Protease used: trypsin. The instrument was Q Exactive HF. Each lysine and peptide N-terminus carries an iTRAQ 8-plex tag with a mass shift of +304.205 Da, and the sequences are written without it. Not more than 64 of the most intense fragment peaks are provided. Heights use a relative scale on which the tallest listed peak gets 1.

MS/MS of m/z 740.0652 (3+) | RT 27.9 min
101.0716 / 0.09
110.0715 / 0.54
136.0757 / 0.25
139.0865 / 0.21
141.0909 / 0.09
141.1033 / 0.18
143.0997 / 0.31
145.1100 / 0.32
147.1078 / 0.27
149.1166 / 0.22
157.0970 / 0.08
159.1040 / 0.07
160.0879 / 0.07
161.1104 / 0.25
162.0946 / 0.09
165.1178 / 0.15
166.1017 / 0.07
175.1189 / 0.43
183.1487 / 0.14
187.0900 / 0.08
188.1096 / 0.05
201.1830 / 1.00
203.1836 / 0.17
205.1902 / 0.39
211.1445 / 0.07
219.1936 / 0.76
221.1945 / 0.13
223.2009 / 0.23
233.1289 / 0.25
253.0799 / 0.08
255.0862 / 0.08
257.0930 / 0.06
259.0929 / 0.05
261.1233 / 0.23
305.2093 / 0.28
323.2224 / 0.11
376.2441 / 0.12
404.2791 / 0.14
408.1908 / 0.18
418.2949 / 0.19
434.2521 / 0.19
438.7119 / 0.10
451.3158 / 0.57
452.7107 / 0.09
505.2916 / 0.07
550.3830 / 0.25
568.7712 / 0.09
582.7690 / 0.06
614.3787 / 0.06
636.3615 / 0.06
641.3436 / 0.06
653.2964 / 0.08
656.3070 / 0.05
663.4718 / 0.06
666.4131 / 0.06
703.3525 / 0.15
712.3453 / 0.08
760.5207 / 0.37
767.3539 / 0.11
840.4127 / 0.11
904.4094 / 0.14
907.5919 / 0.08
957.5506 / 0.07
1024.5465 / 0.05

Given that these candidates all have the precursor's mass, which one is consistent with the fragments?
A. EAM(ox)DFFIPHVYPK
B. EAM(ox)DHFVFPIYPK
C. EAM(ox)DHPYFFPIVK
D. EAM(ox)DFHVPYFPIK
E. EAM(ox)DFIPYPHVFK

The answer is C, EAM(ox)DHPYFFPIVK.

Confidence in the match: 99%
Labelled peaks:
- y_1, 451.3158
- y_2, 550.3830
- y_3, 663.4718
- y_4, 760.5207
- y_5, 907.5919
- b_1, 434.2521
- b_2, 505.2916
- b_4, 767.3539
- b_5, 904.4094
- b_5^2, 452.7107
- b_7^2, 582.7690
- b_8^2, 656.3070
- b_4-CH4SO, 703.3525
- b_5-CH4SO, 840.4127
- int. PYF, 408.1908
- imm H, 110.0715
- imm Y, 136.0757